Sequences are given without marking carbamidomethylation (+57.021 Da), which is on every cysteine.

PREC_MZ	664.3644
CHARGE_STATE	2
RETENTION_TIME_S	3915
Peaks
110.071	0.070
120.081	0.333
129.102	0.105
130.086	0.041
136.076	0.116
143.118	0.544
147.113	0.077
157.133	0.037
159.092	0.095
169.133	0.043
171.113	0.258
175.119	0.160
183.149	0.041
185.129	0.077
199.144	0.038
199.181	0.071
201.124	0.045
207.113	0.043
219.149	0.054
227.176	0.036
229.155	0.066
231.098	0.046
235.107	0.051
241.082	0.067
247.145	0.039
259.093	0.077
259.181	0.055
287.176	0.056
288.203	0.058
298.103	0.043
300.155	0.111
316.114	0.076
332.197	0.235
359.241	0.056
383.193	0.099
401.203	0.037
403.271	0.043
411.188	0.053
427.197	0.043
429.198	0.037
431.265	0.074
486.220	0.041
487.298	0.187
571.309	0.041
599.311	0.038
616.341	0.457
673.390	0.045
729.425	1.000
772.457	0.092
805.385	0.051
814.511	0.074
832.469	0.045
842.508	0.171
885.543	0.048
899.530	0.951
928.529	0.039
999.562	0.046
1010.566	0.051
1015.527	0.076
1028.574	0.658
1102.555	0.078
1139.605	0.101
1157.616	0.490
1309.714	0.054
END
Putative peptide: GIEEGIIEQALR [99%]
Elemental formula: C57H98N16O20 | Calculated monoisotopic mass: 1326.7143 Da | Precursor error: -0.1 ppm | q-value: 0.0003 | Observed mass: 1326.714 Da | Residues the ladder does not order: G1-I2
What each peak is: 175.12 y_1+, 288.20 y_2+, 359.24 y_3+, 487.30 y_4+, 616.34 y_5+, 729.43 y_6+, 842.51 y_7+, 899.53 y_8+, 1028.57 y_9+, 1157.62 y_10+, 171.11 b_2+, 300.16 b_3+, 429.20 b_4+, 486.22 b_5+, 1010.57 y_9-H2O+, 1139.61 y_10-H2O+, 411.19 b_4-H2O+, 143.12 a_2+, 401.20 a_4+, 157.13 AL-CO internal, 185.13 AL internal, 199.18 II-CO internal, 227.18 II internal, 231.10 EE-CO internal, 241.08 EE-H2O internal, 259.09 EE internal, 298.10 EEG-H2O internal, 316.11 EEG internal

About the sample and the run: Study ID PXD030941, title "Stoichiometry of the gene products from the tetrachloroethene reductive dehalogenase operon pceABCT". The peptides result from digestion with trypsin. The instrument was Orbitrap Exploris 480.